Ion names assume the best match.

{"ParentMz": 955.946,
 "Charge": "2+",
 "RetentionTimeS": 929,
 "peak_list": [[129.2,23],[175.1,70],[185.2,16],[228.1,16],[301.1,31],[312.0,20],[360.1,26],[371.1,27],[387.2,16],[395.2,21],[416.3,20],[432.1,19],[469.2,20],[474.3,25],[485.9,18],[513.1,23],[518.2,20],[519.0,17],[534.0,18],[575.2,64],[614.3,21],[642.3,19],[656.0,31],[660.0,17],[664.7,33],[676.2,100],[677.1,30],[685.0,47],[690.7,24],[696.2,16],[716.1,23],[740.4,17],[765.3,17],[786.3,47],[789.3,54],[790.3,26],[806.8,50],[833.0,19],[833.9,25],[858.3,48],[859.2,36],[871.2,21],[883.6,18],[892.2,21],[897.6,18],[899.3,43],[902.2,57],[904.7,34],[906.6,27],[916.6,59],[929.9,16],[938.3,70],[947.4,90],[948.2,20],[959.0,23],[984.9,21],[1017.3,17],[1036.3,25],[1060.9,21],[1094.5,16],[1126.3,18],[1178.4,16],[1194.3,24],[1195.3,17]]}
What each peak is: 175.1 [y1 +R]; 360.1 [y3 +QG]; 474.3 [y4 +N]; 575.2 [y5 +T]; 676.2 [y6 +T]; 789.3 [y7 +L]; 902.2 [y8 +I]; 1017.3 [y9 +D]; 228.1 [b3-H2O]; 677.1 [y6 13C]; 790.3 [y7 13C]
What it could be:
* ASSTTGTQC[Carbamidomethyl]DILTTNQGR	99%
Modifications: carbamidomethylation on C9 | Elemental formula: C74H127N25O32S | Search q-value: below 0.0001 | Source protein: Anastral spindle 2, isoform B (ana2, A0A0B4LFU9) | Residues: 236-253 | Organism: Drosophila melanogaster | Neutral mass: 1909.877 Da

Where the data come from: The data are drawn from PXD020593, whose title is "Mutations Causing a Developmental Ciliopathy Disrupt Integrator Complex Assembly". The study's record names Drosophila melanogaster and Homo sapiens. Sample details: strain: S2. Enzyme used for proteolysis: trypsin. Recorded on Orbitrap Fusion. Fragment masses are of low resolution, good to about 0.5 m/z.